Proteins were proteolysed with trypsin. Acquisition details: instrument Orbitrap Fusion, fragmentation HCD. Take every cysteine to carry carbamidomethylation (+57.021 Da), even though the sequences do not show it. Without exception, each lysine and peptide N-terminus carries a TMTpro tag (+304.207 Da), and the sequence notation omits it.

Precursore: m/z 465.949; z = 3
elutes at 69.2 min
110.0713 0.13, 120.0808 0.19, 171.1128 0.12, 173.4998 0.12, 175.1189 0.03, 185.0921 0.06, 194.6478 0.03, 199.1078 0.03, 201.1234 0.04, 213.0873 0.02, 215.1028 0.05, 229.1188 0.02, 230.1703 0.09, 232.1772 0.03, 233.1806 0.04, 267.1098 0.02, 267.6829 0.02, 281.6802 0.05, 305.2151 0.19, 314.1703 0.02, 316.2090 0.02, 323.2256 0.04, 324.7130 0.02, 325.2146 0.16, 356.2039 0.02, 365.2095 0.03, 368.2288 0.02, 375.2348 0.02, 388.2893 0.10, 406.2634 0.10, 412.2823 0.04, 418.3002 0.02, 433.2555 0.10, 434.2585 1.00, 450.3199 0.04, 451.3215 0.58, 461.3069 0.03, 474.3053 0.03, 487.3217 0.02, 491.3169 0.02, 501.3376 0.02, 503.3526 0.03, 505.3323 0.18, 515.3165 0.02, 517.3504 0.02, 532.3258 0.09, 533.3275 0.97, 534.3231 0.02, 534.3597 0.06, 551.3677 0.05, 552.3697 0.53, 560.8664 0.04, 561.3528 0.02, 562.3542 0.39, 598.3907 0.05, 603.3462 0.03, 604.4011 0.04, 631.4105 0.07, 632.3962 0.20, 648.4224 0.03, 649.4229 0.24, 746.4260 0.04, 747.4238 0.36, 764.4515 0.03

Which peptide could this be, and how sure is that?
EVVDPTK
Chance of being right: 0.99
Also possible: n/a

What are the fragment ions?
451.3215 y1; 552.3697 y2; 649.4229 y3; 325.2146 y3²⁺; 764.4515 y4; 434.2585 b1; 533.3275 b2; 632.3962 b3; 747.4238 b4; 534.3597 y2-H2O; 267.6829 y2-H2O²⁺; 631.4105 y3-H2O; 316.2090 y3-H2O²⁺; 515.3165 b2-H2O; 406.2634 a1; 505.3323 a2; 604.4011 a3; 171.1128 internal PT-CO; 185.0921 internal DP-CO; 199.1078 internal PT; 213.0873 internal DP; 215.1028 internal VD; 314.1703 internal VVD; 305.2151 tag ion

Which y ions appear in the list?
y1, y2, y3 and y4.